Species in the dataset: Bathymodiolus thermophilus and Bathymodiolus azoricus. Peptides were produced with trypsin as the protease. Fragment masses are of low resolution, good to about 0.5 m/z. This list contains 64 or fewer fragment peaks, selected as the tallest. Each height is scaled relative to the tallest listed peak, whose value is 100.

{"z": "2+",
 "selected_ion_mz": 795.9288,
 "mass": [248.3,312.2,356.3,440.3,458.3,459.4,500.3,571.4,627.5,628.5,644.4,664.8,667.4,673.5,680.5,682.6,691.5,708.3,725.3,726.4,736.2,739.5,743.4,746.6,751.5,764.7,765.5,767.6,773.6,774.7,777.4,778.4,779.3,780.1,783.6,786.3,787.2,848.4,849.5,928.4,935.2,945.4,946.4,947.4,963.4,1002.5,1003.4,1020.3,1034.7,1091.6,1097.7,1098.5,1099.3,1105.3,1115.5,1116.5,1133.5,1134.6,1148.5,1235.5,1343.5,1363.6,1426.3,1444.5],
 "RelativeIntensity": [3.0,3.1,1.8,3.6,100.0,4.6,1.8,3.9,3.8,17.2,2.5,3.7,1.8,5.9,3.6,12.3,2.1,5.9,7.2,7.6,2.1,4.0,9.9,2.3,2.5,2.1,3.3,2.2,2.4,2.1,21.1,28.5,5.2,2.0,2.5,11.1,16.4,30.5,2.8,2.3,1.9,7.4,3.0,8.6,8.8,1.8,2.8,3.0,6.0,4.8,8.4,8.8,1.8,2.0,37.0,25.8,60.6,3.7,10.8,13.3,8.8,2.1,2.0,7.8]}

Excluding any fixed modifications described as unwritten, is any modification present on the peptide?
No reportable modification.

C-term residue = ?
Lysine [K].

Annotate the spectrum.
- 248.3: y2+
- 458.3: y4+
- 571.4: y5+
- 628.5: y6+
- 848.4: y8+
- 947.4: y9+
- 1034.7: y10+
- 1091.6: y11+
- 1148.5: y12+
- 1235.5: y13+
- 1363.6: y14+
- 682.6: y14++
- 739.5: y15++
- 500.3: b5+
- 644.4: b7+
- 743.4: b8+
- 963.4: b10+
- 1020.3: b11+
- 1133.5: b12+
- 1343.5: b14+
- 1444.5: b15+
- 440.3: y4-H2O+
- 725.3: b8-H2O+
- 726.4: b8-NH3+
- 945.4: b10-H2O+
- 1002.5: b11-H2O+
- 1003.4: b11-NH3+
- 1115.5: b12-H2O+
- 787.2: parent-H2O++
- 459.4: y4+ M+1
- 849.5: y8+ M+1
- 1134.6: b12+ M+1

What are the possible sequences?
INQSGGSVGYGIPITK
Estimated confidence: 0.99

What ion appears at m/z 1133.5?
Peak m/z 1133.5 -> b12+: the first 12 residues (INQSGGSVGYGI), charge 1+.